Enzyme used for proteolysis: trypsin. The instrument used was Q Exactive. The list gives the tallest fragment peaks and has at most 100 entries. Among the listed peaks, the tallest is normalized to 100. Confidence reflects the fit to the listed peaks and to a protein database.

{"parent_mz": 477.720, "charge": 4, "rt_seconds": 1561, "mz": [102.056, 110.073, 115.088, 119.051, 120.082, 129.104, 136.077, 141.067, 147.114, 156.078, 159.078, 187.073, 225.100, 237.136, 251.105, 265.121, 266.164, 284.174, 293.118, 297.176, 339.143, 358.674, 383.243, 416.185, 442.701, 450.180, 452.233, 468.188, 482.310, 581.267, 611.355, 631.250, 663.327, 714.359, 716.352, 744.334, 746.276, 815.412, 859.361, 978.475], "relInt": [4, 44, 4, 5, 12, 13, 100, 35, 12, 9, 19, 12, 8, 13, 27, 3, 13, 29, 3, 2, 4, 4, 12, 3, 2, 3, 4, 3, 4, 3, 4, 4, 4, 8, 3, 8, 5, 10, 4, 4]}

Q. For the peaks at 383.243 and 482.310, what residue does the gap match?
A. Delta = 99.067; match: valine (V) (residue mass 99.068).

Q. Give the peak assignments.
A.
mz,ion
136.08,Imm-Y
110.07,Imm-H
284.17,y2
159.08,a2
266.16,y2-H2O
237.14,internal VH
129.10,y1-H2O
187.07,b2
147.11,y1
383.24,y3
815.41,y7
714.36,y6
225.10,internal SH
102.06,Imm-E
978.48,y8
339.14,internal SHN
482.31,y4
611.36,y5
663.33,y11-NH3++
265.12,internal YT
468.19,internal ESHN
293.12,internal YE
297.18,y5-H2O++

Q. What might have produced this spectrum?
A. ADYESHNLYTCEVVHK [confident]

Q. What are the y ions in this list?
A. y1, y2, y3, y4, y5, y6, y7 and y8.

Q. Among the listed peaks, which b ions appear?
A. b2.

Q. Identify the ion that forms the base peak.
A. At m/z 136.077: Imm-Y, corresponding to the immonium ion of tyrosine.